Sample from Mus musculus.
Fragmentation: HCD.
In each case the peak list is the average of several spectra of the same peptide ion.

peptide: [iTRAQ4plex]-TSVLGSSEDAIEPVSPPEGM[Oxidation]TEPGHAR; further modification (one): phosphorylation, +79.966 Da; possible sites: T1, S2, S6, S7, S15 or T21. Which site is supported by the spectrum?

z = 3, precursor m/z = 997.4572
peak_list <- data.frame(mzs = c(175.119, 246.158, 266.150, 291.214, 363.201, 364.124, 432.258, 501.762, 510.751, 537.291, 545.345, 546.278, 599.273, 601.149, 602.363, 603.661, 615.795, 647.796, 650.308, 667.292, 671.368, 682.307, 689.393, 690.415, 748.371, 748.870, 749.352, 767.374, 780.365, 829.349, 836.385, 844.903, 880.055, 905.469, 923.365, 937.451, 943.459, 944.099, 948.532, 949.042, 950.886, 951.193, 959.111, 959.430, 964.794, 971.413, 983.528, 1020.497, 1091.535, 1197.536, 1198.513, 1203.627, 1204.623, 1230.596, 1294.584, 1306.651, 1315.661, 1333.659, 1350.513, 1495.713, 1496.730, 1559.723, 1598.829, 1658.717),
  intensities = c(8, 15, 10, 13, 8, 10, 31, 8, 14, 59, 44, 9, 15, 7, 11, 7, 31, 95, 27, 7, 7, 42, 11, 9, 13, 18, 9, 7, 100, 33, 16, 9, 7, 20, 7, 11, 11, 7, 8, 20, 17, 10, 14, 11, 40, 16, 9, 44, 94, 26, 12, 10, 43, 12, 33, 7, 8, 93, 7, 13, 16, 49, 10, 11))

Modification at S15 explains y12^2+ at 647.796, y11 at 1197.536 and y12 at 1294.584; modification at T21 does not. A modification at S15 accounts for b9 at 1020.497, b10 at 1091.535 and b12 at 1333.659, whereas one at S7 does not. b9 at 1020.497, b10 at 1091.535 and b12 at 1333.659 will fit S15 but will not fit S6. [iTRAQ4plex]-TSVLGSSEDAIEPVS[Phospho]PPEGM[Oxidation]TEPGHAR, with S15 as the site.

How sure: very strong
Interpreted peaks:
780.365,y15-H3PO4^2+
647.796,y12^2+
1091.535,b10
1333.659,b12
537.291,y5
1559.723,y15-H3PO4
545.345,b4
1020.497,b9
1204.623,b11
682.307,y13-H3PO4^2+
964.794,prec-H3PO4^3+
1294.584,y12
829.349,y15^2+
432.258,b3
615.795,y12-CH4SO^2+
1197.536,y11
905.469,b8
246.158,b1
599.273,y11^2+
1230.596,y12-CH4SO
602.363,b5
689.393,b6
364.124,internal PVS[Phospho]
1598.829,b15-H3PO4
844.903,y16-H3PO4^2+
1315.661,b12-H2O
175.119,y1
767.374,y7